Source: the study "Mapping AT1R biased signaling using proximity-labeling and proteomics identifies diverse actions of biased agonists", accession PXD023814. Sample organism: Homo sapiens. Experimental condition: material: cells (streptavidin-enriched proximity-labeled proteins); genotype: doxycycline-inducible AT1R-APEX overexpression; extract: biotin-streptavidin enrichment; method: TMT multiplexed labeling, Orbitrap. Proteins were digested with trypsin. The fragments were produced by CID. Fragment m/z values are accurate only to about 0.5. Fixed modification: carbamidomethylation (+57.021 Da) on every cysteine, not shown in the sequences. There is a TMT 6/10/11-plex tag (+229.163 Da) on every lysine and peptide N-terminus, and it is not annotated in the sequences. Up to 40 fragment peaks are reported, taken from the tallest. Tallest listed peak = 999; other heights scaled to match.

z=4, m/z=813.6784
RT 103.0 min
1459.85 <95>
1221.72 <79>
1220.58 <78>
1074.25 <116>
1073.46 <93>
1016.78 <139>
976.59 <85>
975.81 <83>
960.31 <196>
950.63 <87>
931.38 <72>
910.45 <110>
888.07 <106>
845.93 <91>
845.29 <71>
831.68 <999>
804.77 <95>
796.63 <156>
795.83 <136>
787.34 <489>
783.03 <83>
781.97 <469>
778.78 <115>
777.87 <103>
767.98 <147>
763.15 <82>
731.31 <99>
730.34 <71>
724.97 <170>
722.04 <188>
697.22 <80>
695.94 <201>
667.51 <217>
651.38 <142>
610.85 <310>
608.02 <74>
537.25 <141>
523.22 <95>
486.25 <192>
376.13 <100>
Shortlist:
- SFEGLFYFLGSIVNFSQDPDVHFK | 99%
Monoisotopic mass: 3250.6745 Da
Cleavages seen: 15 of 23
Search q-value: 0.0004
From protein: Clathrin heavy chain 1 (CLTC, Q00610)
Observed mass: 3250.684 Da
Interpreted peaks:
1459.85 <95> = ?
1221.72 <79> = ?
1220.58 <78> = b8
1074.25 <116> = ?
1073.46 <93> = b7
1016.78 <139> = y16++
976.59 <85> = ?
975.81 <83> = b15++
960.31 <196> = y15++
950.63 <87> = ?
931.38 <72> = y14++
910.45 <110> = b6
888.07 <106> = y13++
845.93 <91> = b13++
845.29 <71> = ?
831.68 <999> = y12++
804.77 <95> = ?
796.63 <156> = ?
795.83 <136> = b12++
787.34 <489> = b12-H2O++
783.03 <83> = ?
781.97 <469> = y11++
778.78 <115> = ?
777.87 <103> = ?
767.98 <147> = ?
763.15 <82> = b5
731.31 <99> = ?
730.34 <71> = ?
724.97 <170> = y10++
722.04 <188> = ?
697.22 <80> = ?
695.94 <201> = b10++
667.51 <217> = b9++
651.38 <142> = y9++
610.85 <310> = b8++
608.02 <74> = y8++
537.25 <141> = b7++
523.22 <95> = y2
486.25 <192> = y6++
376.13 <100> = y1